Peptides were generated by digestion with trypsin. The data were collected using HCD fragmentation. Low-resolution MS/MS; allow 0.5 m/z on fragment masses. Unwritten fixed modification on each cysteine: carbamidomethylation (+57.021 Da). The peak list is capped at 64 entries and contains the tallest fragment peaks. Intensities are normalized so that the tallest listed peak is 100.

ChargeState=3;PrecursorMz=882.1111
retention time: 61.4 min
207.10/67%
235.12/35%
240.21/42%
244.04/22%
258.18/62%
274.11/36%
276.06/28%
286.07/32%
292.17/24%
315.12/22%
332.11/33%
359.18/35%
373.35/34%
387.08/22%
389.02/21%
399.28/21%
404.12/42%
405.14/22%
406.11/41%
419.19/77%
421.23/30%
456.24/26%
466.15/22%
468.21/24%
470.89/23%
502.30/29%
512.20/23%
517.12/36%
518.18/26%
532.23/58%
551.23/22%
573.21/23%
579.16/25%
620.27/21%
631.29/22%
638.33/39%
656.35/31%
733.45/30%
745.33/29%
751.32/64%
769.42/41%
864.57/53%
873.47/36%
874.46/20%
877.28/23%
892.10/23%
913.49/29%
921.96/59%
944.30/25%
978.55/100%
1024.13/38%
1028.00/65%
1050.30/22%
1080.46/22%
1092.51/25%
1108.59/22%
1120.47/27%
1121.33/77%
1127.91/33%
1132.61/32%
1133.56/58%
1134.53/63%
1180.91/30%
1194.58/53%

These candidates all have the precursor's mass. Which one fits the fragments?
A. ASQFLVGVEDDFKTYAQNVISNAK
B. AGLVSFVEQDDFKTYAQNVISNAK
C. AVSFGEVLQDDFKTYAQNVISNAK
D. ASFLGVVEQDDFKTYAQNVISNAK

AVSFGEVLQDDFKTYAQNVISNAK, candidate C. Matches among the b and y ions: 10 for A, 10 for B, 15 for C and 9 for D.

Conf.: 99%
Annotated peaks: y4 = 419.19 | y18++ = 1028.00 | b3 = 258.18 | y5 = 532.23 | y21++ = 1194.58 | b14++ = 769.42 | y8 = 873.47 | y7++ = 373.35 | y3 = 332.11 | b9-H2O = 913.49 | y7 = 745.33 | y20++ = 1120.47 | y9 = 944.30 | y19++ = 1092.51 | b6-H2O = 573.21 | b4-H2O = 387.08 | y6 = 631.29 | y3-NH3 = 315.12 | y8 M+1 = 874.46